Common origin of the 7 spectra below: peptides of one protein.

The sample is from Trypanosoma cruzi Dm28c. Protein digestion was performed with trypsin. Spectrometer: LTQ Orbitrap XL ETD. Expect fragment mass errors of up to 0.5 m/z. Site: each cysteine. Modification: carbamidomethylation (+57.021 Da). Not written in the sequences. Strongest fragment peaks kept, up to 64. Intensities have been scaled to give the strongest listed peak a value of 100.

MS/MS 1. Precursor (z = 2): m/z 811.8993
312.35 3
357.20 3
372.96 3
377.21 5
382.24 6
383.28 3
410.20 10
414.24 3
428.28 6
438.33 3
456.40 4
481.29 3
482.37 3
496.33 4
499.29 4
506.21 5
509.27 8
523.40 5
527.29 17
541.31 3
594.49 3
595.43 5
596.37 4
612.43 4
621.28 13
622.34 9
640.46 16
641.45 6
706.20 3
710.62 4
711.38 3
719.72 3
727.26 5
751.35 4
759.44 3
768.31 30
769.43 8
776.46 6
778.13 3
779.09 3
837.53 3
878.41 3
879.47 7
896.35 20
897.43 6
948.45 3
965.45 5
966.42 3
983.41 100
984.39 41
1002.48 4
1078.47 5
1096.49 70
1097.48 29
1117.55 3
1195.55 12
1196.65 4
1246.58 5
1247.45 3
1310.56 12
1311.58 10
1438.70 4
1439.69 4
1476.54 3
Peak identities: 377.21 -> y3, 410.20 -> b5-H2O, 428.28 -> b5, 499.29 -> a6, 506.21 -> y4, 509.27 -> b6-H2O, 527.29 -> b6, 621.28 -> y5, 640.46 -> b7, 641.45 -> b7+i, 727.26 -> b8, 751.35 -> y6-NH3, 768.31 -> y6, 769.43 -> y6+i, 776.46 -> y14²⁺, 837.53 -> b9-H2O, 878.41 -> y7-H2O, 896.35 -> y7, 897.43 -> y7+i, 965.45 -> y8-H2O, 983.41 -> y8, 984.39 -> y8+i, 1002.48 -> b10, 1078.47 -> y9-H2O, 1096.49 -> y9, 1097.48 -> y9+i, 1117.55 -> b11, 1195.55 -> y10, 1196.65 -> y10+i, 1246.58 -> b12, 1247.45 -> b12+i, 1310.56 -> y11, 1311.58 -> y11+i, 1438.70 -> y13, 1439.69 -> y13+i, 1476.54 -> b14
Likeliest peptide: ALGADVLSQFDETEK (secure)

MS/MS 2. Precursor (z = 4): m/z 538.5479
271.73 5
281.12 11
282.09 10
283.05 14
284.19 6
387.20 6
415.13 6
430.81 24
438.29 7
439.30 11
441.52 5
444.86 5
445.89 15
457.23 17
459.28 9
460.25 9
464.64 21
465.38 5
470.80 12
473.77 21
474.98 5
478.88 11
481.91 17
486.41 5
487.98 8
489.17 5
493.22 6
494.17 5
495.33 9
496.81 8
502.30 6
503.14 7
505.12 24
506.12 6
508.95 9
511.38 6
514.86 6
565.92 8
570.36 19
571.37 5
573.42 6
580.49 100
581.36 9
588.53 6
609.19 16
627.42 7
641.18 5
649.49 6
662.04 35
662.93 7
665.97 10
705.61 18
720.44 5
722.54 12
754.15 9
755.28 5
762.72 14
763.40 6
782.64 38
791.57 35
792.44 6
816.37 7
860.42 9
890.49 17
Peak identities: 281.12 -> b3-H2O, 439.30 -> b5-H2O, 457.23 -> b5, 459.28 -> y8²⁺, 470.80 -> y12³⁺, 496.81 -> b10²⁺, 565.92 -> y15³⁺, 570.36 -> b6, 571.37 -> b6+i, 580.49 -> y10²⁺, 627.42 -> b7, 662.04 -> y11²⁺, 705.61 -> y12²⁺, 782.64 -> y14-H2O²⁺, 791.57 -> y14²⁺
Likeliest peptide: KLGGTLGDSYLEPGFLLDKK (secure)

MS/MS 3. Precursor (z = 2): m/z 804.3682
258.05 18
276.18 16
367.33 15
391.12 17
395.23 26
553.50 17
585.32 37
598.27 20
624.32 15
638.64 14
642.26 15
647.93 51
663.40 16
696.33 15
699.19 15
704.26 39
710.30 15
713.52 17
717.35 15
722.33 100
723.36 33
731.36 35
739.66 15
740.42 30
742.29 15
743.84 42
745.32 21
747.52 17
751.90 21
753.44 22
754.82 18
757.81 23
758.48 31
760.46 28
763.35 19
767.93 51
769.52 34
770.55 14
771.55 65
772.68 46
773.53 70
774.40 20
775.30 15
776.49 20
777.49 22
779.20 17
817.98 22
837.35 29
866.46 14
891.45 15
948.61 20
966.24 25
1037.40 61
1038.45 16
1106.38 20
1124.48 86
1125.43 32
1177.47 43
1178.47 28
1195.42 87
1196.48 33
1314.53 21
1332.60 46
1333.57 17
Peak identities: 276.18 -> y2, 391.12 -> y3, 395.23 -> b4-H2O, 585.32 -> y5, 598.27 -> y11²⁺, 624.32 -> b7-H2O, 642.26 -> b7, 647.93 -> y12²⁺, 704.26 -> y13²⁺, 722.33 -> y6, 723.36 -> y6+i, 753.44 -> b8-H2O, 837.35 -> y7, 1037.40 -> y9, 1038.45 -> y9+i, 1124.48 -> y10, 1125.43 -> y10+i, 1195.42 -> y11, 1196.48 -> y11+i, 1314.53 -> b13-H2O, 1332.60 -> b13, 1333.57 -> b13+i
Likeliest peptide: EALVASAEDHGHDEK (secure)

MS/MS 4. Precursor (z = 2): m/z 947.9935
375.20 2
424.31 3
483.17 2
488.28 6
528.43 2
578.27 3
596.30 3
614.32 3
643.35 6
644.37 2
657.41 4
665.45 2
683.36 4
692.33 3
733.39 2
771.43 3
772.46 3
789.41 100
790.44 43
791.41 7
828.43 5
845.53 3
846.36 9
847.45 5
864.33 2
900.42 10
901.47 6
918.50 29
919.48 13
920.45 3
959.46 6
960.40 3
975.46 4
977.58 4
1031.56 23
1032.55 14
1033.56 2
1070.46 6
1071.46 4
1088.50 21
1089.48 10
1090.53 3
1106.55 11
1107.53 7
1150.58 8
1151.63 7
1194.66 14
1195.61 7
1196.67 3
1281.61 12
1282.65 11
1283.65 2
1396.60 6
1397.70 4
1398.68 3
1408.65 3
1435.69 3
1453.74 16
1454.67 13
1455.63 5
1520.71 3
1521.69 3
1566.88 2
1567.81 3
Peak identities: 375.20 -> y3, 424.31 -> b5-H2O, 488.28 -> y4, 596.30 -> b7-H2O, 614.32 -> b7, 683.36 -> b8-H2O, 692.33 -> y6, 771.43 -> y7-H2O, 789.41 -> y7, 790.44 -> y7+i, 846.36 -> b9-H2O, 847.45 -> b9-H2O+i, 864.33 -> b9, 900.42 -> y8-H2O, 918.50 -> y8, 919.48 -> y8+i, 959.46 -> b10-H2O, 960.40 -> b10-H2O+i, 977.58 -> b10, 1031.56 -> y9, 1032.55 -> y9+i, 1088.50 -> b11-H2O, 1089.48 -> b11-H2O+i, 1106.55 -> b11, 1107.53 -> b11+i, 1194.66 -> y10, 1195.61 -> y10+i, 1281.61 -> y11, 1282.65 -> y11+i, 1396.60 -> y12, 1397.70 -> y12+i, 1435.69 -> y13-H2O, 1453.74 -> y13, 1454.67 -> y13+i, 1520.71 -> b15, 1521.69 -> b15+i, 1566.88 -> y14
Likeliest peptide: LGGTLGDSYLEPGFLLDK (secure)

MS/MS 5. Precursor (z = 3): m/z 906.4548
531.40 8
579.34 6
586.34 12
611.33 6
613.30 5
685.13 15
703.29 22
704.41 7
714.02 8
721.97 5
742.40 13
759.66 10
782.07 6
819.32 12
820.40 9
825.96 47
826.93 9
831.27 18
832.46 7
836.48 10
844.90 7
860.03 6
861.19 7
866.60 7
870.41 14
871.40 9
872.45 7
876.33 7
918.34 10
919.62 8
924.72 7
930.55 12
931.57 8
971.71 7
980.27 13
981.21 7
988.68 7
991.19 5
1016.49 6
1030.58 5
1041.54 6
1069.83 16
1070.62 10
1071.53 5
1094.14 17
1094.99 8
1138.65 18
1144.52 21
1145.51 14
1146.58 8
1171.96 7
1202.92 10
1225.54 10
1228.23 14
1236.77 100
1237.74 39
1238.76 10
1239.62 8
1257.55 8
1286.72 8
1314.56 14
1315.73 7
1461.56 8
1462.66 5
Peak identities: 531.40 -> y5, 579.34 -> b5, 703.29 -> y7, 704.41 -> y7+i, 714.02 -> y20³⁺, 742.40 -> b6, 759.66 -> y21³⁺, 782.07 -> y15²⁺, 825.96 -> y23³⁺, 831.27 -> y8, 832.46 -> y8+i, 844.90 -> b15²⁺, 870.41 -> b7, 871.40 -> b7+i, 924.72 -> y18²⁺, 930.55 -> y9, 931.57 -> y9+i, 988.68 -> y19²⁺, 1041.54 -> b9, 1069.83 -> y20²⁺, 1094.14 -> b20²⁺, 1138.65 -> y21²⁺, 1144.52 -> y11, 1145.51 -> y11+i, 1202.92 -> y22²⁺, 1236.77 -> b23²⁺, 1257.55 -> y12, 1314.56 -> y13, 1315.73 -> y13+i, 1461.56 -> y14, 1462.66 -> y14+i
Likeliest peptide: LQAEHYQGNNTFGIDVVKGDVADVK (secure)

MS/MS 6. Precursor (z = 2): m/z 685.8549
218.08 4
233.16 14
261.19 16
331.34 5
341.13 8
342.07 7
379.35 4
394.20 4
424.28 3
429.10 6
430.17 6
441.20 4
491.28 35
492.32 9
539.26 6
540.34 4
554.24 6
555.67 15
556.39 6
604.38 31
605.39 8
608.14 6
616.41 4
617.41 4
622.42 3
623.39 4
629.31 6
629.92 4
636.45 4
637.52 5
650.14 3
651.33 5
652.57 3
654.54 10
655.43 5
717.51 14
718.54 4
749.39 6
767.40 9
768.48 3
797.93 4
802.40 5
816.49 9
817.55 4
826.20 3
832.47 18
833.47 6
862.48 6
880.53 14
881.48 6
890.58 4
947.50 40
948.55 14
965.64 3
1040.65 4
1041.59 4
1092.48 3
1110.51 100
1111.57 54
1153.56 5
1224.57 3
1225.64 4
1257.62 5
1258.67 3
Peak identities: 218.08 -> y2, 233.16 -> a2, 261.19 -> b2, 331.34 -> y3, 424.28 -> b3, 491.28 -> y4, 492.32 -> y4+i, 539.26 -> b4, 555.67 -> y9²⁺, 604.38 -> y5, 605.39 -> y5+i, 629.31 -> y10²⁺, 717.51 -> y6, 718.54 -> y6+i, 749.39 -> b6-H2O, 767.40 -> b6, 768.48 -> b6+i, 832.47 -> y7, 833.47 -> y7+i, 862.48 -> b7-H2O, 880.53 -> b7, 881.48 -> b7+i, 947.50 -> y8, 948.55 -> y8+i, 1040.65 -> b8, 1041.59 -> b8+i, 1092.48 -> y9-H2O, 1110.51 -> y9, 1111.57 -> y9+i, 1153.56 -> b9, 1224.57 -> b10, 1257.62 -> y10, 1258.67 -> y10+i
Likeliest peptide: LFYDDLLCIAK (secure)

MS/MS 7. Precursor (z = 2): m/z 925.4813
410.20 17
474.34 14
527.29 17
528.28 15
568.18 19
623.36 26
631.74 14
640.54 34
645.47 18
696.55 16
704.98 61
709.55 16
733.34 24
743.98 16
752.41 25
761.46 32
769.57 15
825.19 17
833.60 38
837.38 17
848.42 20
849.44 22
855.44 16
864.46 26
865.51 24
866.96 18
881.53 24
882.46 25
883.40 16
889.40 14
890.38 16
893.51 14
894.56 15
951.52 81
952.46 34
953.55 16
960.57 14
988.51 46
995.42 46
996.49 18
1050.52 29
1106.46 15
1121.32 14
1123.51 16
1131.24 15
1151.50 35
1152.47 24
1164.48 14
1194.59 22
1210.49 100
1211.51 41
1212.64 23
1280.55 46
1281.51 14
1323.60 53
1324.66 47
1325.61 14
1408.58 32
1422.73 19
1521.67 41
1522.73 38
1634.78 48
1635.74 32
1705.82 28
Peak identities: 410.20 -> b5-H2O, 527.29 -> b6, 640.54 -> b7, 733.34 -> y6, 769.57 -> y13²⁺, 833.60 -> y15²⁺, 837.38 -> b9-H2O, 848.42 -> y7, 855.44 -> b9, 995.42 -> y8, 996.49 -> y8+i, 1106.46 -> y9-NH3, 1123.51 -> y9, 1210.49 -> y10, 1211.51 -> y10+i, 1323.60 -> y11, 1324.66 -> y11+i, 1422.73 -> y12
Likeliest peptide: ALGADVLSQFDETEKVK (secure)

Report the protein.
CCT-beta (TCDM_04540, V5BL37).

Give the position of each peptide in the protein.
EALVASAEDHGHDEK (138-152), LFYDDLLCIAK (153-163), KLGGTLGDSYLEPGFLLDKK (203-222), LGGTLGDSYLEPGFLLDK (204-221), ALGADVLSQFDETEK (325-339), ALGADVLSQFDETEKVK (325-341), LQAEHYQGNNTFGIDVVKGDVADVK (464-488).

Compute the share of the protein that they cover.
The peptides cover 88 of the 529 residues, i.e. 17%.